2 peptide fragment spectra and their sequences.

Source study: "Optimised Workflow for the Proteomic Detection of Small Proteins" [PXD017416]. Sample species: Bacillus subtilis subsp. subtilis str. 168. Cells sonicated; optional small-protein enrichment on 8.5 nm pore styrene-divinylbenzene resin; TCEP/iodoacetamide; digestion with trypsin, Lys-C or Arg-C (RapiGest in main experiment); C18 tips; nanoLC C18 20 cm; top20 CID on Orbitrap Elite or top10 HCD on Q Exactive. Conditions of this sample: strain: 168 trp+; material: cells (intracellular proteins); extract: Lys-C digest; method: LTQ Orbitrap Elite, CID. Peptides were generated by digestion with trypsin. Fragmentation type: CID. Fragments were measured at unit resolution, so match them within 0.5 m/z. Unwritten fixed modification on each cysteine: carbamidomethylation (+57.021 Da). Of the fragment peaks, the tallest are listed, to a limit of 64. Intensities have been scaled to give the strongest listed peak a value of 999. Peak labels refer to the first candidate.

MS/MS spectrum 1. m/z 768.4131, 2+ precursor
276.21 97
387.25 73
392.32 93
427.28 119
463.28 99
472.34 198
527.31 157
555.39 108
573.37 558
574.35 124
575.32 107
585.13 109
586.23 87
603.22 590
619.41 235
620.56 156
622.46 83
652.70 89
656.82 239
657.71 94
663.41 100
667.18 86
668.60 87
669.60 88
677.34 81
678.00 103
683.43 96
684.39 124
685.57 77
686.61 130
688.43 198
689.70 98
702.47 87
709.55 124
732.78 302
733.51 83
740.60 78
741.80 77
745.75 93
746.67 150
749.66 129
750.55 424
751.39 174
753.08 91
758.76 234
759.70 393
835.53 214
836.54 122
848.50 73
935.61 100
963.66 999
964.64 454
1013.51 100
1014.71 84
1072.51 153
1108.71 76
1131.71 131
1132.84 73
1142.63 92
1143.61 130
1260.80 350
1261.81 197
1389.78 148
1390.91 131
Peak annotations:
- 276.21: y2 +EK
- 573.37: y5 +PAE
- 848.50: y7 +FQ
- 1108.71: y9 +FI
- 689.70: y11^2+ +IR
- 688.43: b6
- 835.53: b7 +F
- 963.66: b8 +Q
- 1131.71: b10 +PA
- 1260.80: b11 +E
- 1389.78: b12 +E
- 387.25: y3-H2O
- 683.43: y6-H2O
- 684.39: y6-NH3
- 935.61: a8
- 759.70: prec-H2O^2+
- 574.35: y5 isotope
- 836.54: b7 isotope
- 964.64: b8 isotope
- 1132.84: b10 isotope
- 1261.81: b11 isotope
- 1390.91: b12 isotope
Sequence: GTIRFIFQPAEEK (0.99)
Cleavages seen: 8 of 12

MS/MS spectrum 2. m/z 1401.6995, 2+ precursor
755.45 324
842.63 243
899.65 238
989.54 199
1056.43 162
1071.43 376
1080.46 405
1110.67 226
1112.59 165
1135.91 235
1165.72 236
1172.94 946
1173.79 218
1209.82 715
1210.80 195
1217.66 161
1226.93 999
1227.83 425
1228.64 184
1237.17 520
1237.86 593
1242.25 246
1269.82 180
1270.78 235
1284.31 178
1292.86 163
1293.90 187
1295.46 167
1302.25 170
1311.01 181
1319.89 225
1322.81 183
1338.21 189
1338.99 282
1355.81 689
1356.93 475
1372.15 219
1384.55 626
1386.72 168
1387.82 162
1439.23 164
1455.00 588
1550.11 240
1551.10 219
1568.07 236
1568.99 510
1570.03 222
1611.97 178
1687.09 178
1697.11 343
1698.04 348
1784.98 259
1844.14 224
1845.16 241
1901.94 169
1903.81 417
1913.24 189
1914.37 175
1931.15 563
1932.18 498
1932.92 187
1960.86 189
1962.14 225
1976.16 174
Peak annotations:
- 842.63: y8
- 899.65: y9 +G
- 1226.93: y12 +GNR
- 1355.81: y13 +E
- 1455.00: y14 +V
- 1568.07: y15 +I
- 1697.11: y16 +E
- 1844.14: y17 +F
- 1931.15: y18 +S
- 1080.46: y20^2+ +EV
- 1237.17: y23^2+ +EGQ
- 1903.81: b17
- 1960.86: b18 +G
- 755.45: b7-H2O
- 1217.66: b11-H2O
- 1172.94: y22^2+ or b22^2+
- 1227.83: y12 isotope
- 1356.93: y13 isotope
- 1698.04: y16 isotope
- 1845.16: y17 isotope
- 1932.18: y18 isotope
Sequence: SLEEGQEVSFEIVEGNRGPQASNVVK (0.90)
Cleavages seen: 11 of 25